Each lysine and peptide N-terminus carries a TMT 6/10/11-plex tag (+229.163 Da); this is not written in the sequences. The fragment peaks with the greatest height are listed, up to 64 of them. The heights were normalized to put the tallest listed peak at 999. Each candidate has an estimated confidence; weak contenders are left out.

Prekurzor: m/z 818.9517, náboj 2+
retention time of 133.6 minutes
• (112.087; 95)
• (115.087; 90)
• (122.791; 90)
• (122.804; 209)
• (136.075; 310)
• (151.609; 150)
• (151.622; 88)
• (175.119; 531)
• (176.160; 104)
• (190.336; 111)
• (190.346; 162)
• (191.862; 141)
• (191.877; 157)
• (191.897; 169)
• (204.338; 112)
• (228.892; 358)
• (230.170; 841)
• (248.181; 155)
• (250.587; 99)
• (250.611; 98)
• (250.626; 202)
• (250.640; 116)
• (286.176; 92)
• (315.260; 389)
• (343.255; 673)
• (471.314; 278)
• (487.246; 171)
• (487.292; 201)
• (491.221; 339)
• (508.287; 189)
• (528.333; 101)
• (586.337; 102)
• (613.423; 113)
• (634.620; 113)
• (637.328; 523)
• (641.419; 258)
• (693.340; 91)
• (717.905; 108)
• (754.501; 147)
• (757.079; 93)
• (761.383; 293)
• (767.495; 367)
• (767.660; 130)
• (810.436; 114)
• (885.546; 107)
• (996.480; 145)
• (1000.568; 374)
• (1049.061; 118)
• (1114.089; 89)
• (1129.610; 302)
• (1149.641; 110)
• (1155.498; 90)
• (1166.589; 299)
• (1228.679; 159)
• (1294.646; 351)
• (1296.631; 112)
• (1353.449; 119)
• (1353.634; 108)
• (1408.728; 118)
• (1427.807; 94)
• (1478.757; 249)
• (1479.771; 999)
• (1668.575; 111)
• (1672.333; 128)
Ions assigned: 175.119: y1 +R | 508.287: y4 +VYA | 637.328: y5 +E | 996.480: y8 +LMD | 1166.589: y10 +GI | 1294.646: y11 +Q | 343.255: b1 +I | 471.314: b2 +Q | 528.333: b3 +G | 641.419: b4 +I | 754.501: b5 +L | 885.546: b6 +M | 1000.568: b7 +D | 1129.610: b8 +E | 1228.679: b9 +V | 315.260: a1 | 613.423: a4 | 810.436: p-17^2+ | 112.087: Imm-R-17 | 136.075: Imm-Y | 230.170: cleaved tag
Best hit: IQGILMDEVYAR - firm
PTMs: only the fixed ones; Formula: C70[13C]4H122N17[15N]O21S; Calculated monoisotopic mass: 1635.8857 Da; Precursor error: +1.9 ppm; Share of listed intensity explained: 47%; Backbone bonds with an ion: 10 of 11; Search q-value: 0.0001

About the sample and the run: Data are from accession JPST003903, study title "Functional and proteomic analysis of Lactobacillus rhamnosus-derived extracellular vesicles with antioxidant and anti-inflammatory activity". The origin of the sample is Lacticaseibacillus rhamnosus. Proteins were proteolysed with trypsin. Fragmentation type: HCD.